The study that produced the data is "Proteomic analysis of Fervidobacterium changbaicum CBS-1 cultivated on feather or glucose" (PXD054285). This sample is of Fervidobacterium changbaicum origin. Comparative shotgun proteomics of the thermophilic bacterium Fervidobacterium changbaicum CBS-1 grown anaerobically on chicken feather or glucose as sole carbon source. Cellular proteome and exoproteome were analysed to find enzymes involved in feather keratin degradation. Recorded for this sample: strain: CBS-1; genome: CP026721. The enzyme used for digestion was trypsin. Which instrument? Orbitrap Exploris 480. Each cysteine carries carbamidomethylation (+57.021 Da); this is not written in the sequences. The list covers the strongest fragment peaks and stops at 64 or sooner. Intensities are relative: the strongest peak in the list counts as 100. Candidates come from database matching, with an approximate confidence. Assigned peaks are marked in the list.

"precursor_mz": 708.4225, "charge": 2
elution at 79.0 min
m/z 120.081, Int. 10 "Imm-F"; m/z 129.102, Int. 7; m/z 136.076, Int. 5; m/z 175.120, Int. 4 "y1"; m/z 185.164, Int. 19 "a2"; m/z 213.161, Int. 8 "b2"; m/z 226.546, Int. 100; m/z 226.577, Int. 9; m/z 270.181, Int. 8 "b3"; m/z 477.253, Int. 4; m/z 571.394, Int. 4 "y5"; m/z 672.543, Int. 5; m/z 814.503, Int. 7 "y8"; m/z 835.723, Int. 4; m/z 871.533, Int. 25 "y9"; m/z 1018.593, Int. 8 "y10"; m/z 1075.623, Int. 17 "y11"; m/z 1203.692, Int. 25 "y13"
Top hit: IVGAGFGGSVIVLAR, probability 99%
Observed mass: 1414.830 Da